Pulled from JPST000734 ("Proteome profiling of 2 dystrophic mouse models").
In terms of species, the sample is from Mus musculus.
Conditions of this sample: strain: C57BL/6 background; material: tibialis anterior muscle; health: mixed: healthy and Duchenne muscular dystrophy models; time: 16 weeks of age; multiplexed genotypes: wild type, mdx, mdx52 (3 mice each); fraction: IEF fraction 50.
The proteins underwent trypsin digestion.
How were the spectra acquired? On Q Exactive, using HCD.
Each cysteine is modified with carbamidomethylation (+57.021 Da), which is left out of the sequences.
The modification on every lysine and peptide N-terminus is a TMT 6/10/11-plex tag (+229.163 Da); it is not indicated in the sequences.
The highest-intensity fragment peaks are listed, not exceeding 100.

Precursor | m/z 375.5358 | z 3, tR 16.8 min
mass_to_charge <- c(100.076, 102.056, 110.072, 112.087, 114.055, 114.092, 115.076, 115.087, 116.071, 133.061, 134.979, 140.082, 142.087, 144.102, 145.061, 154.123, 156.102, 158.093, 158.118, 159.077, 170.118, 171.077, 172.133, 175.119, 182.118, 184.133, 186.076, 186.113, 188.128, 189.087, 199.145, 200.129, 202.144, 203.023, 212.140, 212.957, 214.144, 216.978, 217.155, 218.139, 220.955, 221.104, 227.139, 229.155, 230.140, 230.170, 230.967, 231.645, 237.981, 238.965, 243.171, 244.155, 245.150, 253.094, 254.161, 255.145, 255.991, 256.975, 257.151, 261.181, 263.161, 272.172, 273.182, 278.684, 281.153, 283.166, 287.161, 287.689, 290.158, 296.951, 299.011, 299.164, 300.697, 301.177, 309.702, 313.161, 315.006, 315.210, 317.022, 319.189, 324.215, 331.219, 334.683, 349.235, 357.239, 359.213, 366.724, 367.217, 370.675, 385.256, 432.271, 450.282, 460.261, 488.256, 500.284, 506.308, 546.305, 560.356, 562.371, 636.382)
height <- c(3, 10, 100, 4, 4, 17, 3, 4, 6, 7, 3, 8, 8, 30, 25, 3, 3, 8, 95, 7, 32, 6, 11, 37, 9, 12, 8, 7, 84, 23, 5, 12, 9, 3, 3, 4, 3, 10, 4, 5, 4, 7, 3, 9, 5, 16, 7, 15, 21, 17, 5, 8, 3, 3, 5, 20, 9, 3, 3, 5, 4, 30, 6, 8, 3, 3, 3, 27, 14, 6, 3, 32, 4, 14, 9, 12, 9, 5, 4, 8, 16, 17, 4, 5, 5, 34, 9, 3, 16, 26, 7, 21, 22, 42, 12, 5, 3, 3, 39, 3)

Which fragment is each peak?
110.072 imm H, 488.256 b2, 175.119 y1, 359.213 b1, 272.172 y2, 385.256 y3, 460.261 a2, 255.145 y2-NH3, 331.219 a1, 370.675 b4++, 230.170 tag ion, 500.284 y4, 313.161 b3++, 102.056 imm E, 158.093 y1-NH3, 254.161 y2-H2O, 112.087 imm R-NH3

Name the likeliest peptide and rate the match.
EEHDIPR (secure, 98%)

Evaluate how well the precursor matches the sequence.
The calculated value is m/z 375.5348, and the resulting error is +2.7 ppm.